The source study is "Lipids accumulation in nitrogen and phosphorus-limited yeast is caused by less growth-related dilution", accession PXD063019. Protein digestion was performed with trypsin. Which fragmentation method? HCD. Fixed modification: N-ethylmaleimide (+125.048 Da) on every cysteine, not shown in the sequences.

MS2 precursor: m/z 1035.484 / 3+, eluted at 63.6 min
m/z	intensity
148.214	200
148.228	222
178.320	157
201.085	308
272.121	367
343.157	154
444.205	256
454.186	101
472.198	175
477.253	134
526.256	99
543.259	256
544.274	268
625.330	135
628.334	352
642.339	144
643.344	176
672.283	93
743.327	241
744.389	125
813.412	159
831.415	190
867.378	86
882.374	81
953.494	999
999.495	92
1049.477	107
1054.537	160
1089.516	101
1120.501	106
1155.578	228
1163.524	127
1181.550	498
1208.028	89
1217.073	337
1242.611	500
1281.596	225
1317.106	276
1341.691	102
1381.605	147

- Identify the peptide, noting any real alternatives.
  AEAAEAEAPSPSHAWEEVSTTPLDSPTPAR
P(correct): 0.99

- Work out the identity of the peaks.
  {"b2": 201.085, "b3": 272.121, "b4": 343.157, "a5": 444.205, "b5-18": 454.186, "b5": 472.198, "y9^2+": 477.253, "y6": 628.334, "b7": 672.283, "b8": 743.327, "b17^2+": 882.374, "y9": 953.494, "y10": 1054.537, "y20^2+": 1089.516, "y11": 1155.578, "b23^2+": 1181.550, "y23^2+": 1217.073, "y12": 1242.611, "y24^2+": 1281.596, "y25^2+": 1317.106, "y13": 1341.691, "b27^2+": 1381.605}

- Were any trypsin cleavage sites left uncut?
  No missed sites.